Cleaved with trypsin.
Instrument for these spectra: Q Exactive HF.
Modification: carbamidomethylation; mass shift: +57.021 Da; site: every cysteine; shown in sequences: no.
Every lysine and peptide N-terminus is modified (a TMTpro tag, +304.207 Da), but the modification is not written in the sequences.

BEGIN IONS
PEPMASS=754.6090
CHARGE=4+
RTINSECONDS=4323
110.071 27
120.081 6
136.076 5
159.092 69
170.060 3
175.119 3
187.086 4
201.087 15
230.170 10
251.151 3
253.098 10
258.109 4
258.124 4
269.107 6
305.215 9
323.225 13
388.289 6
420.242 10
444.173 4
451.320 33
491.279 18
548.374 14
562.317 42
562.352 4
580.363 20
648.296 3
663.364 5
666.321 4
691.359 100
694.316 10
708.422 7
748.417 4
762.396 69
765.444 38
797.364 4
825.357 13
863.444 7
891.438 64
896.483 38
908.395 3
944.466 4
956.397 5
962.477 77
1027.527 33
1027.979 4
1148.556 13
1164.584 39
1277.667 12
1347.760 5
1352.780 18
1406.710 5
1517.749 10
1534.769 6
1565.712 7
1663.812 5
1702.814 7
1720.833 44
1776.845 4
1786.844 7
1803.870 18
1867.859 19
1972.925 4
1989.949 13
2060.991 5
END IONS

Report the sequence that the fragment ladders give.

Precursor neutral mass is 3014.407 Da (m/z 754.6090, charge state 4+).

The y series goes from the C-terminus, and its starting value is water plus a proton (19.018):
y1 451.320: +432.302 = K(+304.21)
y2 580.363: +129.043 = E
y3 708.422: +128.059 = Q
y4 765.444: +57.022 = G
y5 896.483: +131.039 = M
y6 1027.527: +131.044 = M
y7 1164.584: +137.057 = H
y8 1277.667: +113.083 = L/I
y9 1406.710: +129.043 = E
y10 1534.769: +128.059 = Q
y11 1663.812: +129.043 = E
y12 1720.833: +57.021 = G
y13 1867.859: +147.026 = M(+15.99)
What is left from the last y ion to MH+: 1147.56 = an unread stretch

b series read N-terminus first; origin at a proton (1.007):
b1 420.242: +419.235 = D with the terminal +304.21
b2 491.279: +71.037 = A
b3 562.317: +71.038 = A
b4 691.359: +129.042 = E
b5 762.396: +71.037 = A
b6 891.438: +129.042 = E
b7 962.477: +71.039 = A
b8 1148.556: +186.079 = W

The matched peptide is DAAEAEAWM[Oxidation]GEQELHMMGQEK, calculated mass 3014.407 Da. Telling L from I takes more than these masses.

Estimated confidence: 0.99
Annotated peaks: 451.320 -> y1 | 580.363 -> y2 | 708.422 -> y3 | 765.444 -> y4 | 896.483 -> y5 | 1027.527 -> y6 | 1164.584 -> y7 | 1277.667 -> y8 | 1406.710 -> y9 | 1534.769 -> y10 | 1663.812 -> y11 | 1720.833 -> y12 | 1867.859 -> y13 | 420.242 -> b1 | 491.279 -> b2 | 562.317 -> b3 | 691.359 -> b4 | 762.396 -> b5 | 891.438 -> b6 | 962.477 -> b7 | 1148.556 -> b8 | 562.352 -> y2-H2O | 748.417 -> y4-NH3 | 1517.749 -> y10-NH3 | 1702.814 -> y12-H2O | 1803.870 -> y13-CH4SO | 1989.949 -> y14-CH4SO | 2060.991 -> y15-CH4SO | 944.466 -> b7-H2O | 663.364 -> a4 | 863.444 -> a6 | 201.087 -> int(AE) | 251.151 -> int(LH) | 258.109 -> int(EQ) | 258.124 -> int(AW) | 269.107 -> int(HM) | 444.173 -> int(GEQE) | 110.071 -> immonium H | 159.092 -> immonium W | 305.215 -> tag ion